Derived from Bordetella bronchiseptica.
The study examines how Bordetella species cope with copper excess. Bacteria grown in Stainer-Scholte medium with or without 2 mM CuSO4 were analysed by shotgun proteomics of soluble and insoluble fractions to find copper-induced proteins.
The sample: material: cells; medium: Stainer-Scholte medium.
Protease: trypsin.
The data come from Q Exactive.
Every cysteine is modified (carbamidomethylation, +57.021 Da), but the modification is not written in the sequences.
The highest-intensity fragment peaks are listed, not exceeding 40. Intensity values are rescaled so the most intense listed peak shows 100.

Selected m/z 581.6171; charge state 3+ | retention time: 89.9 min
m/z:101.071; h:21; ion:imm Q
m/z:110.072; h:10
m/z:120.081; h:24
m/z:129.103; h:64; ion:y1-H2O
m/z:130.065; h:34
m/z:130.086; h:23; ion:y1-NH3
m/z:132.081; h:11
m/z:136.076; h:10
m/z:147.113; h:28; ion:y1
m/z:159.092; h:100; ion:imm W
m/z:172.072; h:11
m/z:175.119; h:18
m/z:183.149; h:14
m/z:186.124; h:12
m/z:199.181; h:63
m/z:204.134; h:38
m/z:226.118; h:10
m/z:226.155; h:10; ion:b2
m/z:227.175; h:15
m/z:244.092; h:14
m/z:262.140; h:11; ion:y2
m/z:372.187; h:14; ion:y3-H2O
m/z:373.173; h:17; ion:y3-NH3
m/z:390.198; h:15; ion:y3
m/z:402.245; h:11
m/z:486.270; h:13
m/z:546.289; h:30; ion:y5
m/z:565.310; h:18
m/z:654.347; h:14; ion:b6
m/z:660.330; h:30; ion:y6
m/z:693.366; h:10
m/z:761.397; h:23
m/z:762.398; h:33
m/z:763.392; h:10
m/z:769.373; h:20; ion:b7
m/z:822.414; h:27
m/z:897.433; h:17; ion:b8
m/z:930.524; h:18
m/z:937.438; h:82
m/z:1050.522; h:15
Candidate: KPLEDADQWNGVQDK 0.99
Modifications: none | Formula: C75H115N21O27 | Calculated mass: 1741.8271 Da | Precursor error: +1.3 ppm | Protein: Ferredoxin (fdxA, A0ABR4RJA7) | Protein positions: 87-101 | Protein's organism: Bordetella bronchiseptica | Measured neutral mass: 1741.829 Da
Probable co-eluting peptide: IIDEQYGVAR, 2+, precursor 582.31. Ions: y1 175.119, b2 227.175, y4 402.245, y5 565.310, y6 693.366, y7 822.414, y8 937.438, y9 1050.522